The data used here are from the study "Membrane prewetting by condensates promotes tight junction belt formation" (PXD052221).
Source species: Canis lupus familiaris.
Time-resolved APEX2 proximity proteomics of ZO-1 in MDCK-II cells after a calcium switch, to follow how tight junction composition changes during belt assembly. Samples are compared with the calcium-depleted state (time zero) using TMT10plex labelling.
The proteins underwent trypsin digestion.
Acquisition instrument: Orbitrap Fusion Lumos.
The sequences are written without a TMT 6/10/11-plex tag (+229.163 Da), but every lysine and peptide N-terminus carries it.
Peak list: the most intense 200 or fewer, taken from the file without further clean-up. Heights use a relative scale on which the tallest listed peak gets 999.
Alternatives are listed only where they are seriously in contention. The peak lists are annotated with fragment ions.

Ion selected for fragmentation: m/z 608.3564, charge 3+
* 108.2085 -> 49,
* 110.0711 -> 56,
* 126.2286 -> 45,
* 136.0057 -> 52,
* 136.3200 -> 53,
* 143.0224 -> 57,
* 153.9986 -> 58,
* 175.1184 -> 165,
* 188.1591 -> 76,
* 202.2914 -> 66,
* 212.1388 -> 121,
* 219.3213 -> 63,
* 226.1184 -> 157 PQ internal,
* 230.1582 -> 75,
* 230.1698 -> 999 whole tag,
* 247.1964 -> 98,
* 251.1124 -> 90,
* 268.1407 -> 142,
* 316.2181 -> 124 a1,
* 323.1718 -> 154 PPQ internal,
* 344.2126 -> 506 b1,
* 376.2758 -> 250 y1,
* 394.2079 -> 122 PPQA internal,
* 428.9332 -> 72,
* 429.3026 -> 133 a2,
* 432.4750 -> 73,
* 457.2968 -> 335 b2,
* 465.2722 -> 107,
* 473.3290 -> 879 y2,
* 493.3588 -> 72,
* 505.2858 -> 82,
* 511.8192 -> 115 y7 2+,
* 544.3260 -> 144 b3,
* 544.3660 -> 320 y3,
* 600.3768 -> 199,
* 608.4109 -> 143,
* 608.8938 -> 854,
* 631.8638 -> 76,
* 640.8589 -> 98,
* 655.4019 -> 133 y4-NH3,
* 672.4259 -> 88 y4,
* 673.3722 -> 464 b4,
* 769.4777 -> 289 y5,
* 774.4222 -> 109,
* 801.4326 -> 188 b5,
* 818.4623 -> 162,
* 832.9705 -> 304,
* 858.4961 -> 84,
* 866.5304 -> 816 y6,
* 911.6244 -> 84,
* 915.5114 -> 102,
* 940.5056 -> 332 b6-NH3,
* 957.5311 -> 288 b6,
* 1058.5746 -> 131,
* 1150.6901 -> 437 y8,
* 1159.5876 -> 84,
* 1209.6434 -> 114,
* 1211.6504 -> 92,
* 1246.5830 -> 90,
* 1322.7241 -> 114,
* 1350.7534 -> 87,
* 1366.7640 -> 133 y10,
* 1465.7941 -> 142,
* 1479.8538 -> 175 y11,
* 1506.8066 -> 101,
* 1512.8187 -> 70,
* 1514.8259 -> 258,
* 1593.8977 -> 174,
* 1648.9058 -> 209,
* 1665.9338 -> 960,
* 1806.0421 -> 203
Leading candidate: NISEQRPPQAPK
Posterior probability: 99%
PTMs: only the fixed ones
Error: +0.4 ppm
Bond coverage: 11 of 11
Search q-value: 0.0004
Protein's organism: Canis lupus